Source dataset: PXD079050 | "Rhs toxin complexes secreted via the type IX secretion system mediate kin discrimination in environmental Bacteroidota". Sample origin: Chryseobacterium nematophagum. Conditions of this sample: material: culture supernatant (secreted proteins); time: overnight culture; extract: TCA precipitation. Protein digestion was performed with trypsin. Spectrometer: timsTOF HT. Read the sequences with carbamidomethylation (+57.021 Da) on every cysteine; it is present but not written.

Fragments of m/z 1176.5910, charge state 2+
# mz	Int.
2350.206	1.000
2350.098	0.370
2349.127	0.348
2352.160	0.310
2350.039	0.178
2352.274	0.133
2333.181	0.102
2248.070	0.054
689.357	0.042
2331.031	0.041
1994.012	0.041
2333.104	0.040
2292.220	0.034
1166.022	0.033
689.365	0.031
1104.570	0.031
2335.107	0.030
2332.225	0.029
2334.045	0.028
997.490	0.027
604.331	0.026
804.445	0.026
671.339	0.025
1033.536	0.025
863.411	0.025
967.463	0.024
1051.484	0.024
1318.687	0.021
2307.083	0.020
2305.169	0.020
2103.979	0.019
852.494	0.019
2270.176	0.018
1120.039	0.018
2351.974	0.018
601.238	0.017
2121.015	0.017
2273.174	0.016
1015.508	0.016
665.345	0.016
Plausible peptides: {"FN[+0.9840]SIN[+0.9840]ISSGIAAANWSIDTGALK": 0.40, "FNSIN[+0.9840]ISSGIAAANWSIDTGALK picked at isotope +1": 0.05}
The 1 Da shift has two readings: isotope or deamidation.
Precursor neutral mass: 2351.167 Da
Marked peaks for the first candidate: 604.331 is y6, 804.445 is y8, 1104.570 is y10, 2352.160 is prec